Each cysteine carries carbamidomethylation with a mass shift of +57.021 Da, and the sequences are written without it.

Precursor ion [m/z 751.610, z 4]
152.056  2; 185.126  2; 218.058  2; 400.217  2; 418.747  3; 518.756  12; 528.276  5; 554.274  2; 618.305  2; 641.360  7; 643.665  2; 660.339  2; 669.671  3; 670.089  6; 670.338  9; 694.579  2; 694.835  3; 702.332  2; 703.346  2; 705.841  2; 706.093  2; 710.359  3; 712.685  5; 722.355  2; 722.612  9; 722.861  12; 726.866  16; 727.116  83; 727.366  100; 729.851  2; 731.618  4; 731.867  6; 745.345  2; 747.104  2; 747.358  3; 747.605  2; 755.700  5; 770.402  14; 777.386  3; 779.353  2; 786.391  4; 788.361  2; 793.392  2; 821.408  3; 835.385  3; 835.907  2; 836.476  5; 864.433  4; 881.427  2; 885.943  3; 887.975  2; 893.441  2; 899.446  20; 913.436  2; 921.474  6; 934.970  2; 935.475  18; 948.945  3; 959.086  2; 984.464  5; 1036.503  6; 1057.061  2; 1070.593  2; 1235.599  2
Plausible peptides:
  LDNAR[+10.0083]QS[+79.9663]AER[+10.0083]NSNLVGAAHEELQQSR[+10.0083] (50%)
  LDNAR[+10.0083]QSAER[+10.0083]NS[+79.9663]NLVGAAHEELQQSR[+10.0083] (45%)
These differ only in where the modification sits.
Observed mass: 3002.411 Da
Explained peaks (first sequence):
ion	m/z
y1+	185.126
y3+	400.217
y4+	528.276
y5+	641.360
y6+	770.402
y7+	899.446
y8+	1036.503
y8++	518.756
y9++	554.274
y11+	1235.599
y11++	618.305
y17+++	643.665
y19+++	710.359
y24++++	694.579
b14++	835.385
b17++	948.945
b18++	984.464
b19+++	702.332
b20+++	745.345
b21+++	788.361
y7-H2O+	881.427
b7-H3PO4+	777.386
b13-H3PO4++	729.851
b14-H3PO4++	786.391
b16-H3PO4++	864.433
b18-H3PO4++	935.475
prec-H3PO4++++	727.116
prec-H2O++++	747.104
prec-NH3++++	747.358
y24++++ 13C	694.835
prec-H3PO4++++ 13C	727.366
prec-NH3++++ 13C	747.605

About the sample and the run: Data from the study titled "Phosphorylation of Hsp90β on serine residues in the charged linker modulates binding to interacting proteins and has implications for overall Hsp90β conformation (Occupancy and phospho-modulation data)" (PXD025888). The sample material stems from Homo sapiens. Run on Orbitrap Fusion.